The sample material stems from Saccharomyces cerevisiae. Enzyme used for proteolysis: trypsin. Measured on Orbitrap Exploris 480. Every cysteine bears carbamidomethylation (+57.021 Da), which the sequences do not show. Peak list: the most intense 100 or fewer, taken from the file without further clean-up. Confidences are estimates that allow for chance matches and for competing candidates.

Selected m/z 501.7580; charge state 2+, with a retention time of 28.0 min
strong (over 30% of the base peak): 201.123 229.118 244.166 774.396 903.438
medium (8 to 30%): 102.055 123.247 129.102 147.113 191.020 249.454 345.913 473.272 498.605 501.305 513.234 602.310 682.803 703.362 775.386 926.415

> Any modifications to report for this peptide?
No modifications to list.

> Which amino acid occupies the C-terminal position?
Lysine (K)

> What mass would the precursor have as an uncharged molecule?
First m/z − 1.00728, then × 2: 1001.501 Da.

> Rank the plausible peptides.
VEATETGAPK [firm]

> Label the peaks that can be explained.
147.11	y1+
244.17	y2+
473.27	y5+
602.31	y6+
703.36	y7+
774.40	y8+
903.44	y9+
229.12	b2+
129.10	y1-H2O+
201.12	a2+
102.06	immonium E

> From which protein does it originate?
ATP synthase subunit gamma, mitochondrial (ATP3, P38077), residues 95 to 104.

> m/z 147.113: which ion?
The peak at m/z 147.113 is y1+: the last residue (K), charge 1+.

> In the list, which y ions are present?
y1, y2, y5, y6, y7, y8 and y9.